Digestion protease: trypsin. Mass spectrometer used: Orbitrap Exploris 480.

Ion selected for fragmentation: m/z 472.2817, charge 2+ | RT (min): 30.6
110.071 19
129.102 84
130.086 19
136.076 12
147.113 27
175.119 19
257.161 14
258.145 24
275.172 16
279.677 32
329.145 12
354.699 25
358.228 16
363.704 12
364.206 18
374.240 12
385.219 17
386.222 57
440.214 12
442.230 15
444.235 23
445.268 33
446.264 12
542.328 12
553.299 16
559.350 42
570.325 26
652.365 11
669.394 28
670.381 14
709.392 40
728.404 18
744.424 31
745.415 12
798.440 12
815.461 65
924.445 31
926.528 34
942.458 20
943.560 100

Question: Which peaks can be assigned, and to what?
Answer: prec = 943.560; y1-H2O = 129.102; y7 = 815.461; y6 = 744.424; b6 = 669.394; y1 = 147.113; b5 = 570.325; y2-NH3 = 258.145; y1-NH3 = 130.086; y6-NH3 2+ = 364.206; y2 = 275.172; b5-NH3 = 553.299; AEQL internal = 442.230; y2-H2O = 257.161; y7-NH3 = 798.440; a5 = 542.328; AEQ internal = 329.145; b4-NH3 = 440.214; y3 = 374.240; b6-NH3 = 652.365

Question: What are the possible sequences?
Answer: KAEQLVQK
Confidence in the match: high, 99%